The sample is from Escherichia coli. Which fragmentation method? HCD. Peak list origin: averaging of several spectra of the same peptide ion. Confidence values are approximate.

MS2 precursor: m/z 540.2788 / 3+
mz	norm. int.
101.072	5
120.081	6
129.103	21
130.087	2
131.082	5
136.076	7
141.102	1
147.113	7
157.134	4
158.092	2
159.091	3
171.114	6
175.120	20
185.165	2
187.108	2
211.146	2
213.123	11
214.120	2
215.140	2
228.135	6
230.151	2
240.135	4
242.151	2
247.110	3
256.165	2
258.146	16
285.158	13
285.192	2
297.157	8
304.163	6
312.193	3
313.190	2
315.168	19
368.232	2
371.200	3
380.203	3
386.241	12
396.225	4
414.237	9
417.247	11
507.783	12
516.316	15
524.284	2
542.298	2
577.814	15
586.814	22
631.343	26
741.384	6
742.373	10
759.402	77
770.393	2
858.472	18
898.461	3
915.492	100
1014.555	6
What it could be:
1. C(+57.02)SAKTGVGVQDVLER | high
PTMs: carbamidomethylation on C1
Chemical formula: C66H115N21O24S
Theoretical neutral mass: 1617.8145 Da
Bonds covered: 10 of 14
Protein: Elongation factor 4 (lepA, P60785)
Position in protein: 161-175
Protein's organism: Escherichia coli
Order taken from the database: C1-K4, T5-G6
Annotation: 101.072 is imm. Q, 158.092 is y1-NH3, 175.120 is y1, 214.120 is int(GVG), 228.135 is int(VQ), 230.151 is int(KT), 240.135 is int(TGV-H2O), 256.165 is int(VGV), 258.146 is int(TGV), 285.158 is int(GVQ), 304.163 is y2, 313.190 is int(GVGV), 315.168 is int(TGVG), 371.200 is y6-H2O²⁺, 380.203 is y6²⁺, 386.241 is int(KTGV), 417.247 is y3, 507.783 is y9²⁺, 516.316 is y4, 577.814 is y11-H2O²⁺, 586.814 is y11²⁺, 631.343 is y5, 741.384 is y6-H2O, 742.373 is y6-NH3, 759.402 is y6, 858.472 is y7, 898.461 is y8-NH3, 915.492 is y8, 1014.555 is y9